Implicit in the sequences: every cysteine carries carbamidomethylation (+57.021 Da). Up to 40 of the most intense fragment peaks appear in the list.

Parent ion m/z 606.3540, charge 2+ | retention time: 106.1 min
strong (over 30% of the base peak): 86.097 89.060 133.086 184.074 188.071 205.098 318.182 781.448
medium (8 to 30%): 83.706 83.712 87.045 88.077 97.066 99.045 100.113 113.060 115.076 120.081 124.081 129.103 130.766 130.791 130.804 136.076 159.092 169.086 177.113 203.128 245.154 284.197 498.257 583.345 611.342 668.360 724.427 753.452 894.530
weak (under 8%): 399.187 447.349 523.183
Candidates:
- LPETAVIGLLW 99%
Elemental formula: C59H94N12O15 | Error: -2.2 ppm | Backbone bonds with an ion: 5 of 10 | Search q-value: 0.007 | From protein: eIF5-mimic protein 1 (BZW2, Q9Y6E2) | Location: 288-298 | Organism: Homo sapiens
Identified fragments: 86.10: imm L/I; 159.09: imm W; 205.10: y1; 284.20: internal-AVI; 318.18: y2; 399.19: internal-PETA; 498.26: internal-PETAV; 583.35: a6; 611.34: b6; 724.43: b7; 753.45: a8; 781.45: b8; 894.53: b9

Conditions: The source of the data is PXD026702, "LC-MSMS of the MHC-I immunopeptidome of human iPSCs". The sample is from Homo sapiens. Sample details: strain: Fibro-iPSC; material: cells; treatment: interferon gamma; dose: 40 ng/mL; time: 72 hours; extract: MHC class I immunoprecipitation (W6/32). The peptides were not produced by a protease digestion step. Instrument for these spectra: Q Exactive HF.